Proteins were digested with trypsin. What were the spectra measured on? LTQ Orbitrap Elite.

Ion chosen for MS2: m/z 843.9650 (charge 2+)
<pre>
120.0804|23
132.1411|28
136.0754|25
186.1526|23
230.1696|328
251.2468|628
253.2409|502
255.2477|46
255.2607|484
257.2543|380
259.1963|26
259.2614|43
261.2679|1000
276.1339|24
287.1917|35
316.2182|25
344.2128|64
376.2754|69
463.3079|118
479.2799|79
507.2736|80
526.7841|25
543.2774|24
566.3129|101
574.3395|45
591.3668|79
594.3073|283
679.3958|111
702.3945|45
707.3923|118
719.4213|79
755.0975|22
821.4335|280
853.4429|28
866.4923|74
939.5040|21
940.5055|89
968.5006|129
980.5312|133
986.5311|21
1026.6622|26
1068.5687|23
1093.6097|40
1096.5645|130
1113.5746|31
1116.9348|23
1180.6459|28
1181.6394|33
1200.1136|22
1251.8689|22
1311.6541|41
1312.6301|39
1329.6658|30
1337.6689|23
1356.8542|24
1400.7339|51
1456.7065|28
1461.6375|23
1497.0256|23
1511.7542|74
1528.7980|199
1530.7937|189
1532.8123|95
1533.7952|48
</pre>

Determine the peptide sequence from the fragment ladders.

Given a precursor m/z of 843.9650 and a charge of 2+, the neutral mass equals 1685.915 Da.

y fragments, read from the C-terminus, starting with one water and one proton (19.018):
y1 376.2754: +357.2576 = K(+229.16)
y2 463.3079: +87.0325 = S
y3 591.3668: +128.0589 = Q
y4 719.4213: +128.0545 = Q
y5 866.4923: +147.0710 = F
y6 980.5312: +114.0389 = N
y7 1093.6097: +113.0785 = L/I
y8 1180.6459: +87.0362 = S
y10 1400.7339: +220.0880 = a gap, perhaps G + Y
Beyond the last y ion, up to the whole peptide (MH+): 286.19 = G with the terminal +229.16

b series from the N-terminal end, starting value H+ (1.007):
b1 287.1917: +286.1844 = G with the terminal +229.16
b2 344.2128: +57.0211 = G
b3 507.2736: +163.0608 = Y
b4 594.3073: +87.0337 = S
b5 707.3923: +113.0850 = L/I
b6 821.4335: +114.0412 = N
b7 968.5006: +147.0671 = F
b8 1096.5645: +128.0639 = Q
b10 1311.6541: +215.0896 = a gap, perhaps N + T, or Q + S
Spacing between the final b ion and MH+ minus water: 357.26 = K(+229.16)

The peptide comes out as (tmt)-GGYSINFQQSK(tmt), calculated mass 1685.914 Da. The ladders do not distinguish L from I.

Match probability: 0.99
Marked peaks: 120.0804 = immonium F | 136.0754 = immonium Y | 230.1696 = tag ion | 259.1963 = a1 | 287.1917 = b1 | 316.2182 = a2 | 344.2128 = b2 | 376.2754 = y1 | 463.3079 = y2 | 479.2799 = a3 | 507.2736 = b3 | 566.3129 = a4 | 574.3395 = y3-NH3 | 591.3668 = y3 | 594.3073 = b4 | 679.3958 = a5 | 702.3945 = y4-NH3 | 707.3923 = b5 | 719.4213 = y4 | 821.4335 = b6 | 866.4923 = y5 | 940.5055 = a7 | 968.5006 = b7 | 980.5312 = y6 | 1068.5687 = a8 | 1093.6097 = y7 | 1096.5645 = b8 | 1180.6459 = y8 | 1181.6394 = y8 M+1 | 1311.6541 = b10 | 1400.7339 = y10